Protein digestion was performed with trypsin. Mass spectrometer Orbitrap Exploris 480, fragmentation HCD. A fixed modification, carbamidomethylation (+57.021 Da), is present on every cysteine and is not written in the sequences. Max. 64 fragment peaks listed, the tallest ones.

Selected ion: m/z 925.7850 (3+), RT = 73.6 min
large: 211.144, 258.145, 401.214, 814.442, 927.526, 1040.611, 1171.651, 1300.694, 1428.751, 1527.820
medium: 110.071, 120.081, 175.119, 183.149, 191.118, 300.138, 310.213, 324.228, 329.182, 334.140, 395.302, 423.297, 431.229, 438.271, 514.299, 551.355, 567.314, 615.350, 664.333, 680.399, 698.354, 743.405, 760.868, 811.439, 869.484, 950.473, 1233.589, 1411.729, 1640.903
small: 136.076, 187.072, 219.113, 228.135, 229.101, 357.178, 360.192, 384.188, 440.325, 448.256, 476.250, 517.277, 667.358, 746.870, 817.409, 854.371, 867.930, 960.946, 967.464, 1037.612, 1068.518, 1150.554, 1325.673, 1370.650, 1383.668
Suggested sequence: SGIAFGEVDPLGYVHPDQFTQHITF (90%)
Modified residues: none
Error: -0.3 ppm
Backbone bonds with an ion: 7 of 24
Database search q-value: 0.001
Observed mass: 2774.333 Da
Termini: one end was not made by the enzyme
Residues the ladder does not order: S1-I3, G6-D9, P10-V14, P16-Q21, H22-F25
Labelled peaks: 517.28 [y4], 1233.59 [y10], 1370.65 [y11], 950.47 [y16^2], 1150.55 [y20^2], 258.15 [b3], 329.18 [b4], 476.25 [b5], 448.26 [a5], 110.07 [imm. H], 120.08 [imm. F], 136.08 [imm. Y]